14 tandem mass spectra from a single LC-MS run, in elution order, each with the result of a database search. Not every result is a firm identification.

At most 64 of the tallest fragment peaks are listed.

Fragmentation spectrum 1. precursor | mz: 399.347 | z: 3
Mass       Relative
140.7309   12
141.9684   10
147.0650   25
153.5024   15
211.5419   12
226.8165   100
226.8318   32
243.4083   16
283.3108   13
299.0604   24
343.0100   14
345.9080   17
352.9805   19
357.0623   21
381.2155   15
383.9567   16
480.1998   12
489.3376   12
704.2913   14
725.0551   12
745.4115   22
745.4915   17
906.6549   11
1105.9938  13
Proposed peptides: unknown

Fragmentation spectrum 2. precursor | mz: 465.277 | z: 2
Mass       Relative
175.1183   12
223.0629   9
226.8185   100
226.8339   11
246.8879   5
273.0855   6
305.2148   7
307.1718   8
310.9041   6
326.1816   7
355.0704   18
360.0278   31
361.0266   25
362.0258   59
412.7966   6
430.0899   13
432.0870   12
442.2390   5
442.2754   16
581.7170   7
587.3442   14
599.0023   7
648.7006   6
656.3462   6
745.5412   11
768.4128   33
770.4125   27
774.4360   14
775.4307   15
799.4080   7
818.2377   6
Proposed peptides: unknown

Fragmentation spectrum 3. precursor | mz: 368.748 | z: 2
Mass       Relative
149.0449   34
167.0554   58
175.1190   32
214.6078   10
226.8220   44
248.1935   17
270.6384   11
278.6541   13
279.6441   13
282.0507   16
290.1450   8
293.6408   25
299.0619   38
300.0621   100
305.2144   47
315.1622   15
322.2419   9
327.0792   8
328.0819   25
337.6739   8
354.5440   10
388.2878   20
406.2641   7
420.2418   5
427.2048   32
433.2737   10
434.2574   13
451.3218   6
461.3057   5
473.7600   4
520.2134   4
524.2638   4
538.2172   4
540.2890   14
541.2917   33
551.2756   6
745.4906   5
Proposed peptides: no peptide assigned

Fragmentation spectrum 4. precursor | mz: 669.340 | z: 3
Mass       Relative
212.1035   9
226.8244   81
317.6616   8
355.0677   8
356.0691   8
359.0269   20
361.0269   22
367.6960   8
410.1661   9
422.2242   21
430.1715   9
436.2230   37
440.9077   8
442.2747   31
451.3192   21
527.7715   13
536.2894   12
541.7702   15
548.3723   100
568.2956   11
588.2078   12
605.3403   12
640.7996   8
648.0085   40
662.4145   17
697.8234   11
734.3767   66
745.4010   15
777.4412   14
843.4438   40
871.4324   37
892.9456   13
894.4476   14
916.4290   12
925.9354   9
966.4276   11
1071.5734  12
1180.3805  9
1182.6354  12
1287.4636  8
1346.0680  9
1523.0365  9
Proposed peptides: {"[TMTpro]-HYEHPNM[Oxidation]DNPK[TMTpro]": "99%"}
Bond coverage: 9 of 10
Assigned peaks: 212.1035 (internal PN), 367.6960 (b3^2), 430.1715 (internal YEH), 436.2230 (b4^2), 442.2747 (b1), 451.3192 (y1), 536.2894 (y7-CH4SO^2), 541.7702 (b6^2), 548.3723 (y2), 568.2956 (y7^2), 588.2078 (internal PNM[Oxidation]DN), 605.3403 (b2), 648.0085 (prec-CH4SO^3), 662.4145 (y3), 734.3767 (b3), 777.4412 (y4), 843.4438 (a4), 871.4324 (b4), 1071.5734 (y7-CH4SO)

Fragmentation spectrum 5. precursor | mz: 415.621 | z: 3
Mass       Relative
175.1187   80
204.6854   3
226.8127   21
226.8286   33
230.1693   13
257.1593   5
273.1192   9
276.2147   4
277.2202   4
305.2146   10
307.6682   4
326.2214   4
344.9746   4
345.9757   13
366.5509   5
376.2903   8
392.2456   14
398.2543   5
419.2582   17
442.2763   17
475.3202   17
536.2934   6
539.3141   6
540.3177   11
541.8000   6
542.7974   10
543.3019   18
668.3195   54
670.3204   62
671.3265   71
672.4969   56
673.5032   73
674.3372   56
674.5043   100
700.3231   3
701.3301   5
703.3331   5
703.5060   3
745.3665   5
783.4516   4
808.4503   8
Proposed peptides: unassigned

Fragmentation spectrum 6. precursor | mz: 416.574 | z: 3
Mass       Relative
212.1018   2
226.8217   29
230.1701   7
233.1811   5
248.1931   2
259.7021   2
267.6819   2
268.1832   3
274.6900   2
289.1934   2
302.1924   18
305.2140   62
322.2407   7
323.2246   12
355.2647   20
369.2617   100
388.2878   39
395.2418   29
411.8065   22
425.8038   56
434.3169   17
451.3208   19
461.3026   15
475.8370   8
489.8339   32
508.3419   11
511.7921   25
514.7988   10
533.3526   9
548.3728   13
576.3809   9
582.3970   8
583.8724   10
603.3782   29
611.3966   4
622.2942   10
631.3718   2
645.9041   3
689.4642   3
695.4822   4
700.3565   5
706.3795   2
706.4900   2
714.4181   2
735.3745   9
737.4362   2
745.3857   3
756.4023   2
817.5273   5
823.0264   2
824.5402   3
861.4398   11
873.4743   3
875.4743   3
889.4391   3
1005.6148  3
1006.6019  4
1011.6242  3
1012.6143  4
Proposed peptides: unidentified

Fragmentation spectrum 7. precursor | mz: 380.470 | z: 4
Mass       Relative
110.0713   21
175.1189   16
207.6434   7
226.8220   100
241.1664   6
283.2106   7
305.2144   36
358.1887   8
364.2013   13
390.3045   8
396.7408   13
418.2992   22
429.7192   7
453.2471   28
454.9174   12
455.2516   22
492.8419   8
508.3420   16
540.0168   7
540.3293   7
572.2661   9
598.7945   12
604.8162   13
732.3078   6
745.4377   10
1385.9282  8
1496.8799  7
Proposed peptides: unidentified

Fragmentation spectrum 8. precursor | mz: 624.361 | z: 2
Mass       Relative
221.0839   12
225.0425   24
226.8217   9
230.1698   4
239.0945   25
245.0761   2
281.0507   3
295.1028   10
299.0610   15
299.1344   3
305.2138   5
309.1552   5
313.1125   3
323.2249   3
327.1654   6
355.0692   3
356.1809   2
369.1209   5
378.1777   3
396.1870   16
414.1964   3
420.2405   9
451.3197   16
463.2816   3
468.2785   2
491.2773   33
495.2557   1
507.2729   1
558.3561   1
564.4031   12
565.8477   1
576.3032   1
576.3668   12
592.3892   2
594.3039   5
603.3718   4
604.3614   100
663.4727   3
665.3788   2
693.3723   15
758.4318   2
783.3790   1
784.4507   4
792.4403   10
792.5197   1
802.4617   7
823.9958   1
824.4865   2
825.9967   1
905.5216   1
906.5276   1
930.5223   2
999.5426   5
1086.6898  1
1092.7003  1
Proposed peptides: no reliable match
Part of the spectrum fits: [TMTpro]-SDSVVLGDEVIK[TMTpro]/3 at m/z 623.70, with 451.3197 (y1), 507.2729 (b2), 564.4031 (y2), 594.3039 (b3), 663.4727 (y3), 693.3723 (b4), 792.4403 (b5), 792.5197 (y4), 905.5216 (b6)

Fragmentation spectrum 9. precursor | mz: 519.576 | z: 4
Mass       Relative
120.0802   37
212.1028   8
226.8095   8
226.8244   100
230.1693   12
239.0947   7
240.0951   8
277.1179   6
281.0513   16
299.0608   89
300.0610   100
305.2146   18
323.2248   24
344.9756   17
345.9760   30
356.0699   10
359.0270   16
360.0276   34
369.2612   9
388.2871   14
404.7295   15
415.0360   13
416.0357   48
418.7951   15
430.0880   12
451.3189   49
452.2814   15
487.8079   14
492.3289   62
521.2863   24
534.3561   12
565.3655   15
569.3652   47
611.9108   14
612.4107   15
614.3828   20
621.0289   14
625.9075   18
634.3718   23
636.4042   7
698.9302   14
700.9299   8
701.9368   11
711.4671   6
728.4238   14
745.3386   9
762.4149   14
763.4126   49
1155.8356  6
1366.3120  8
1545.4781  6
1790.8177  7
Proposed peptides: {"[TMTpro]-K[TMTpro]VFPGLPNYK[TMTpro]": "99%"}
Bond coverage: 8 of 9
Assigned peaks: 120.0802 (imm. F), 305.2146 (intact tag), 369.2612 (b1^2), 404.7295 (y4-NH3^2), 418.7951 (b2^2), 451.3189 (y1), 492.3289 (b3^2), 569.3652 (b5^2), 614.3828 (y2), 625.9075 (b6^2), 728.4238 (y3)

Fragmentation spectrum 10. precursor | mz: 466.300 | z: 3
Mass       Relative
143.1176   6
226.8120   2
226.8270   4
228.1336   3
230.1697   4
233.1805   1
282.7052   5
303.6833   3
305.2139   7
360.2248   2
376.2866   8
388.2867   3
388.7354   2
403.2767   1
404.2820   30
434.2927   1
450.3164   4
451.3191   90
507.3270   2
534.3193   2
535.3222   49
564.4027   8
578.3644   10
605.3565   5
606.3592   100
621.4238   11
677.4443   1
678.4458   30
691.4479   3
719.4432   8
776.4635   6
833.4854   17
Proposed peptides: {"[TMTpro]-VMAIGGLK[TMTpro]": "99%"}
Bond coverage: 7 of 7
Assigned peaks: 228.1336 (internal IGG), 282.7052 (y2^2), 305.2139 (intact tag), 376.2866 (a1), 404.2820 (b1), 434.2927 (y1-NH3), 451.3191 (y1), 507.3270 (a2), 535.3222 (b2), 564.4027 (y2), 578.3644 (a3), 606.3592 (b3), 621.4238 (y3), 678.4458 (y4), 691.4479 (a4), 719.4432 (b4), 776.4635 (b5), 833.4854 (b6)

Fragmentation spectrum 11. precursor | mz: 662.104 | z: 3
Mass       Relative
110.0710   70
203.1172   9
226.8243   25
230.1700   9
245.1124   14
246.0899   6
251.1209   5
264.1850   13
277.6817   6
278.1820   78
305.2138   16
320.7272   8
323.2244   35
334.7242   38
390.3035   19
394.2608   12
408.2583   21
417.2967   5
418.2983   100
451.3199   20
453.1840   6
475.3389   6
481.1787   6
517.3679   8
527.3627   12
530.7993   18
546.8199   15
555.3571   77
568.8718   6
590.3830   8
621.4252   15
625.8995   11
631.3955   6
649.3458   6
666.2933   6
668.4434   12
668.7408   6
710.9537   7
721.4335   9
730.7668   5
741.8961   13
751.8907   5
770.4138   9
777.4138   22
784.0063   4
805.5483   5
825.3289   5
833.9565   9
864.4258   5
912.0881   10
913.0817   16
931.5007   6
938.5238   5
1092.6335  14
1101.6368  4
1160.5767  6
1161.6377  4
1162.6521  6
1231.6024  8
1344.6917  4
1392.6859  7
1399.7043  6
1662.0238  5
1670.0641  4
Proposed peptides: {"[TMTpro]-IK[TMTpro]VTEALGIK[TMTpro]": "85%", "none of these": "15%"}
Bond coverage: 7 of 9
Assigned peaks: 305.2138 (intact tag), 390.3035 (a1), 418.2983 (b1), 451.3199 (y1), 475.3389 (b3^2), 590.3830 (b5^2), 621.4252 (y3), 625.8995 (b6^2), 710.9537 (b8^2), 784.0063 (y9^2), 805.5483 (y5)

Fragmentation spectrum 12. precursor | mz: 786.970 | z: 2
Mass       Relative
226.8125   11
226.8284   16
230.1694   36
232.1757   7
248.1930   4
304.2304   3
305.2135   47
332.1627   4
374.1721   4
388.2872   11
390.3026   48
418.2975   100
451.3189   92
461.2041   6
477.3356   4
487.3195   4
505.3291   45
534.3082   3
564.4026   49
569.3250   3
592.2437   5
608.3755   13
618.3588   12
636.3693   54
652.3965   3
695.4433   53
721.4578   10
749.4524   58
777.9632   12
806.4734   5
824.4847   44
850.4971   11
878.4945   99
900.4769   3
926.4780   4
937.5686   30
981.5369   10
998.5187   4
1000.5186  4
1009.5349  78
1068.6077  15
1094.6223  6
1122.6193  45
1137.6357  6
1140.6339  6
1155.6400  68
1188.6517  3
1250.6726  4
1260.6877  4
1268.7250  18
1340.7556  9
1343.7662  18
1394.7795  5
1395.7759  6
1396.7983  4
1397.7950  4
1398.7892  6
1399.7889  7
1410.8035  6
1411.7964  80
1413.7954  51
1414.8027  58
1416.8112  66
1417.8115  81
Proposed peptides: {"[TMTpro]-ISMLEMLK[TMTpro]": "65%", "[TMTpro]-ISMLEMIK[TMTpro]": "35%"}
Leucine and isoleucine cannot be told apart here.
Assigned peaks under the best match: 305.2135 (intact tag), 332.1627 (internal SML), 374.1721 (internal MLE), 390.3026 (a1), 418.2975 (b1), 451.3189 (y1), 461.2041 (internal SMLE), 477.3356 (a2), 487.3195 (b2-H2O), 505.3291 (b2), 564.4026 (y2), 608.3755 (a3), 618.3588 (b3-H2O), 636.3693 (b3), 695.4433 (y3), 721.4578 (a4), 749.4524 (b4), 777.9632 (prec-H2O^2), 806.4734 (y4-H2O), 824.4847 (y4), 850.4971 (a5), 878.4945 (b5), 937.5686 (y5), 981.5369 (a6), 1009.5349 (b6), 1068.6077 (y6), 1094.6223 (a7), 1122.6193 (b7), 1137.6357 (y7-H2O), 1155.6400 (y7)

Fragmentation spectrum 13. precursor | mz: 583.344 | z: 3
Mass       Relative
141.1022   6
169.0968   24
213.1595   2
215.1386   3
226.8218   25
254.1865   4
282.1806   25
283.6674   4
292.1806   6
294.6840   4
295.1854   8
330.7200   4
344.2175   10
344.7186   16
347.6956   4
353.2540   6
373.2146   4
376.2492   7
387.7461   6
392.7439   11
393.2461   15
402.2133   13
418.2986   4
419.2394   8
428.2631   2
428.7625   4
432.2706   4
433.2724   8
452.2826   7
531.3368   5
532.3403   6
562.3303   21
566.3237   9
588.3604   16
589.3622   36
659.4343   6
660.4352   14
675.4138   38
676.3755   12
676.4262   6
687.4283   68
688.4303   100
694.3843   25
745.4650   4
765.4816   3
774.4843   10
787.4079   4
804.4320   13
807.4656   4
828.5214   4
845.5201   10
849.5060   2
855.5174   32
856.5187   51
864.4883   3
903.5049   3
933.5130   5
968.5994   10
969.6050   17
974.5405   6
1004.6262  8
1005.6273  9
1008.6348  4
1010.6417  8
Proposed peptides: {"[TMTpro]-AWLVAVQSGLPFR": "98%"}
Bond coverage: 8 of 12
Assigned peaks: 376.2492 (b1), 402.2133 (y3-NH3), 419.2394 (y3), 562.3303 (b2), 675.4138 (b3), 676.3755 (y6), 774.4843 (b4), 787.4079 (y7-NH3), 804.4320 (y7), 845.5201 (b5), 903.5049 (y8), 974.5405 (y9)

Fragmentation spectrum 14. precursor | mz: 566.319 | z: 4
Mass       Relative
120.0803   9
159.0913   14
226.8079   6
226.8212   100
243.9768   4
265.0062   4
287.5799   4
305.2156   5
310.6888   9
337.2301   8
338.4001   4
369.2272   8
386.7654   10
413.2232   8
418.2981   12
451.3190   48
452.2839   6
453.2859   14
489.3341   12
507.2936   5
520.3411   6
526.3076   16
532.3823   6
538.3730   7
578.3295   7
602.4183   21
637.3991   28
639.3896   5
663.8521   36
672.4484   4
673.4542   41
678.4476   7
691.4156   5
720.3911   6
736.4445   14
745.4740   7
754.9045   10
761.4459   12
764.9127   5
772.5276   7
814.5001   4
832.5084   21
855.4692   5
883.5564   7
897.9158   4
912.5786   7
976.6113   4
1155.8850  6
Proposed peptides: not identified

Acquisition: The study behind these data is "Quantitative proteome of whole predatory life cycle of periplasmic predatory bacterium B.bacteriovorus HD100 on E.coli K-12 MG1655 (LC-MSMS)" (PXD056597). Origin (species): Bdellovibrio bacteriovorus HD100. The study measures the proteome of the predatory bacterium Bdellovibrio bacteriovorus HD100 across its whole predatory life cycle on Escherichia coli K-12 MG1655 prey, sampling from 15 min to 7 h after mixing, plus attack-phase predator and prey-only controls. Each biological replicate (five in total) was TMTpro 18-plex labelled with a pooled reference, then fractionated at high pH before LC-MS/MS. Sample details: strain: HD100 and K-12 MG1655; material: cell pellet; genotype: wild type; medium: Ca/HEPES buffer. Proteins were digested with trypsin. Instrument | Orbitrap Fusion Lumos.